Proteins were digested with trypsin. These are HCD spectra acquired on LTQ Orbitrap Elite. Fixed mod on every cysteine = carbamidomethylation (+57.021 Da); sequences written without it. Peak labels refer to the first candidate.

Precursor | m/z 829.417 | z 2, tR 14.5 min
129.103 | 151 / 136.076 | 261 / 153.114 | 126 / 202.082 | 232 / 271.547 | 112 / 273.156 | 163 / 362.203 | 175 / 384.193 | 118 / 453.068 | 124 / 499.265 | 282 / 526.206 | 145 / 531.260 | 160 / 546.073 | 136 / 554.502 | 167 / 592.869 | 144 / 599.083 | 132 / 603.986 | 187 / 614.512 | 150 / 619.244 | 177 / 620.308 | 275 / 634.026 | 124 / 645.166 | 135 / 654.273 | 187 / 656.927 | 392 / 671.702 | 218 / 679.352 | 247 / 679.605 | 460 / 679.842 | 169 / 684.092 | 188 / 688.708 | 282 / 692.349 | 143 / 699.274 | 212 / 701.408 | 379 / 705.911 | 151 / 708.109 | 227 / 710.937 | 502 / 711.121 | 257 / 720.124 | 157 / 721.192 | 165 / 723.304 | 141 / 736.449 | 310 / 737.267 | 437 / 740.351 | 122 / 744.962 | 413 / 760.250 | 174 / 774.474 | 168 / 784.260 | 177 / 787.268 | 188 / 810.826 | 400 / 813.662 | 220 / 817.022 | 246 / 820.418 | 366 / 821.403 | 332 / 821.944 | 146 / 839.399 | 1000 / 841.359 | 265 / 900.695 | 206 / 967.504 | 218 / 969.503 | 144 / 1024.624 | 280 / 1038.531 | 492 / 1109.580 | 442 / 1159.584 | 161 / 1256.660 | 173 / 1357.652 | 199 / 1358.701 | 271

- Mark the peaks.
  839.40 = y7, 1038.53 = y9, 1109.58 = y10, 820.42 = precursor-H2O++, 821.40 = y7-H2O, 499.27 = y4, 620.31 = b7, 679.35 = y12++, 202.08 = b3, 967.50 = y8, 362.20 = y3, 1256.66 = y11, 1159.58 = b12, 531.26 = b6-H2O, 129.10 = y1-H2O, 692.35 = b14++, 384.19 = b5-H2O

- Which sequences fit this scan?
  #1 SGGVTFAAKPQDHSQK - 99%